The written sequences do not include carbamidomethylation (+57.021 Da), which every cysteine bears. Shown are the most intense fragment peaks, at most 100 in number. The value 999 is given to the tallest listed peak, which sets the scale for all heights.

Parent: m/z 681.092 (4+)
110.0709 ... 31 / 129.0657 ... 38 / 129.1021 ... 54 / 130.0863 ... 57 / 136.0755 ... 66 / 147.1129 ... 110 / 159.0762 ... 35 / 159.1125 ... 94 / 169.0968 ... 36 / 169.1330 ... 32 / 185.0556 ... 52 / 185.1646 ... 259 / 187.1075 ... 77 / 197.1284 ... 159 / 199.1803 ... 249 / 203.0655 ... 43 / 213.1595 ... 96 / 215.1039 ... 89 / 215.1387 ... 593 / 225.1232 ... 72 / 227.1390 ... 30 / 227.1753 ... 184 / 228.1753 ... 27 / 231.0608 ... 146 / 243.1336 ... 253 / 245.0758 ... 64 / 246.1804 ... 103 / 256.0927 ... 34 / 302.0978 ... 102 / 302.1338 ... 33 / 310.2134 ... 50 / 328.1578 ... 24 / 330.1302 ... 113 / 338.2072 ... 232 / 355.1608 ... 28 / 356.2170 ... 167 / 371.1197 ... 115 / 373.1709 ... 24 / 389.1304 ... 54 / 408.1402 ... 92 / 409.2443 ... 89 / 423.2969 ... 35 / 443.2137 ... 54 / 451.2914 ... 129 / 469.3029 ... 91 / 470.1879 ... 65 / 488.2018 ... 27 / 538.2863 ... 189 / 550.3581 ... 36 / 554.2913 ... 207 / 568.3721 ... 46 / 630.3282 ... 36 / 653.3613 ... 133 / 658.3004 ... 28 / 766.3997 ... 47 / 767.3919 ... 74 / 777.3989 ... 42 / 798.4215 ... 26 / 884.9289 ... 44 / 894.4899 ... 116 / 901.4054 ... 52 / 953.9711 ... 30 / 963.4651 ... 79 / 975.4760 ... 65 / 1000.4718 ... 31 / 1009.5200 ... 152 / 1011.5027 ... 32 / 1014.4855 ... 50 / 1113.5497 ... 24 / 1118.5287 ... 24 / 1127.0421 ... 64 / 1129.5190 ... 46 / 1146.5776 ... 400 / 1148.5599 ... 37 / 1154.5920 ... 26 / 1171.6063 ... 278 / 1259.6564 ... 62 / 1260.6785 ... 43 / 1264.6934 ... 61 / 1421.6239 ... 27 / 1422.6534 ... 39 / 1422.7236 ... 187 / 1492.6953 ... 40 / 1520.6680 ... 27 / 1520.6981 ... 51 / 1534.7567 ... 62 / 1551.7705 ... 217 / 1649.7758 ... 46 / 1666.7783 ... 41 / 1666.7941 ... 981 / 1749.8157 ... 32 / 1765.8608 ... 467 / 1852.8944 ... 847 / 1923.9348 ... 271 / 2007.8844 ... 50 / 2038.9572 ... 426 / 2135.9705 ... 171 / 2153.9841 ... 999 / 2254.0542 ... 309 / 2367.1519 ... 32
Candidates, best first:
* EIILVDDASVDEYLHDKLDEYVK	0.99
Modified residues: none; Formula: C122H189N27O43; Monoisotopic mass: 2720.3433 Da; Intensity explained: 77%; Measured neutral mass: 2720.339 Da
Matched peaks: 110.0709 [immonium H], 129.1021 [y(1)-H2O], 130.0863 [y(1)-NH3], 136.0755 [immonium Y], 147.1129 [y(1)], 159.0762 [AS internal], 159.1125 [SV-CO internal], 169.0968 [SV-H2O internal], 185.1646 [LV-CO internal], 187.1075 [SV internal], 199.1803 [II-CO internal], 203.0655 [DD-CO internal], 213.1595 [LV internal], 215.1039 [VD internal], 215.1387 [a(2)], 225.1232 [b(2)-H2O], 227.1753 [II internal], 231.0608 [DD internal], 243.1336 [b(2)], 245.0758 [DE internal], 246.1804 [y(2)], 302.0978 [DDA internal], 302.1338 [SVD internal], 330.1302 [VDD internal], 338.2072 [b(3)-H2O], 356.2170 [b(3)], 373.1709 [DASV internal], 389.1304 [DDAS internal], 408.1402 [DEY internal], 409.2443 [y(3)], 443.2137 [LVDD internal], 451.2914 [b(4)-H2O], 469.3029 [b(4)], 538.2863 [y(4)], 550.3581 [b(5)-H2O], 568.3721 [b(5)], 630.3282 [y(10)^2], 766.3997 [y(6)], 798.4215 [b(7)], 894.4899 [y(7)], 1009.5200 [y(8)], 1146.5776 [y(9)], 1259.6564 [y(10)], 1422.7236 [y(11)], 1551.7705 [y(12)], 1649.7758 [y(13)-NH3], 1666.7941 [y(13)], 1765.8608 [y(14)], 1852.8944 [y(15)], 1923.9348 [y(16)], 2038.9572 [y(17)], 2135.9705 [y(18)-H2O], 2153.9841 [y(18)]

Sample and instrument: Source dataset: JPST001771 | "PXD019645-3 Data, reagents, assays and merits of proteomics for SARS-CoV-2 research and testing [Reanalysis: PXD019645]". Recorded for this sample: material: cells. Protein digestion was performed with trypsin. Analysis was carried out on Orbitrap Fusion Lumos.